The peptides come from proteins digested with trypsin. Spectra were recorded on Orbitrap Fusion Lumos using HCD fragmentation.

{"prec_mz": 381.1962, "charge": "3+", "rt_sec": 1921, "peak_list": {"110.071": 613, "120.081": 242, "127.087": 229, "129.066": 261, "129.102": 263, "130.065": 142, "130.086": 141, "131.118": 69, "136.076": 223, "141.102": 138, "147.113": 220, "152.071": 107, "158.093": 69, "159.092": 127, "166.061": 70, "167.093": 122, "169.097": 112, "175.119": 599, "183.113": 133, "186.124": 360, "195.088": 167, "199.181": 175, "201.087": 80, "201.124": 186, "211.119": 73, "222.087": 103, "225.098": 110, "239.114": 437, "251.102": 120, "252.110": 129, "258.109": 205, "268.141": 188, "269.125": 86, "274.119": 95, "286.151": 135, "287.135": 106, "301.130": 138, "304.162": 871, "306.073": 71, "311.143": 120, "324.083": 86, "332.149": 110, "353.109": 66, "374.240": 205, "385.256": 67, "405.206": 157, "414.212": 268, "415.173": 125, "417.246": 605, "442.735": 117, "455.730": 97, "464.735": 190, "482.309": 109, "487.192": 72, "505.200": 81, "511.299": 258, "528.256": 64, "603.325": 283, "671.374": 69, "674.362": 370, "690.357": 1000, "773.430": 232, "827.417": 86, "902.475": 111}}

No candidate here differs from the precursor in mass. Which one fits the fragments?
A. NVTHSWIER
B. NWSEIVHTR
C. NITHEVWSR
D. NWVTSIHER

The answer is A. Tally of matched b and y ions: 8 for A, 2 for B, 1 for C and 3 for D.

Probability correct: 99%
Explained peaks:
| m/z | ion |
|---|---|
| 175.12 | y1 +R |
| 304.16 | y2 +E |
| 417.25 | y3 +I |
| 603.33 | y4 +W |
| 690.36 | y5 +S |
| 827.42 | y6 +H |
| 414.21 | y6^2 |
| 464.74 | y7^2 +T |
| 158.09 | y1-17 |
| 286.15 | y2-18 |
| 287.14 | y2-17 |
| 405.21 | y6-18^2 |
| 455.73 | y7-18^2 |
| 186.12 | a2 |
| 183.11 | internal VT-18 |
| 201.12 | internal VT |
| 211.12 | internal TH-28 |
| 225.10 | internal HS |
| 239.11 | internal TH |
| 274.12 | internal SW |
| 110.07 | imm H |
| 159.09 | imm W |
Likely co-fragmented peptide: IGAEVYHNLK, charge 3, m/z 381.88; its peaks: y1 147.11, y3 374.24, y4 511.30, y5 674.36, y6 773.43, y7 902.48